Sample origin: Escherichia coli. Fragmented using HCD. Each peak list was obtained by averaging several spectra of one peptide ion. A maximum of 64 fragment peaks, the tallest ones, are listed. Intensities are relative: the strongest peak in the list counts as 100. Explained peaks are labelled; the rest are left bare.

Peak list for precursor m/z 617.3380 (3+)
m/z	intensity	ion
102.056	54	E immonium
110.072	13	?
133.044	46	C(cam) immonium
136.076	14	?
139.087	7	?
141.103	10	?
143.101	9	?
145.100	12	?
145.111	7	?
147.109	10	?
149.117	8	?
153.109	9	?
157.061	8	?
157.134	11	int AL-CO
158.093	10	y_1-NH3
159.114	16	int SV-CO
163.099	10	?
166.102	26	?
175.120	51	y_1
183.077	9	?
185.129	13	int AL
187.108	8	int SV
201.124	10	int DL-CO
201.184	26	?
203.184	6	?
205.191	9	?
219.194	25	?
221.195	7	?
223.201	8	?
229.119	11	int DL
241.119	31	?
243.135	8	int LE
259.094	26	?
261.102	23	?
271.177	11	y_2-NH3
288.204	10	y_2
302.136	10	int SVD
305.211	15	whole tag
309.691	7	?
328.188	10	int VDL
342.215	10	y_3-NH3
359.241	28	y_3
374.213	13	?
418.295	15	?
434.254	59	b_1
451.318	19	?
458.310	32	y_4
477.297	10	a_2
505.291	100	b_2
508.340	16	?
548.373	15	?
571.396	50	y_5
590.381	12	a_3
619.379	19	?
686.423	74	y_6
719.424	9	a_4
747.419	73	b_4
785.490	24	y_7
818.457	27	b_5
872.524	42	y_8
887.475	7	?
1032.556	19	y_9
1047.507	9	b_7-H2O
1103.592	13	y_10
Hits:
  (+304.21)-EALEAC(+57.02)SVDLVALR: 99%
Modifications: an iTRAQ 8-plex tag on the N-terminus and carbamidomethylation on C6
Elemental formula: C72[13C]7H136N21[15N]O26S
Calculated mass: 1848.9922 Da
Explained intensity: 68%
Cleavages seen: 12 of 13
Protein: ATP-dependent Clp protease ATP-binding subunit ClpA (clpA, P0ABH9)
Location: 42-55
Organism: Escherichia coli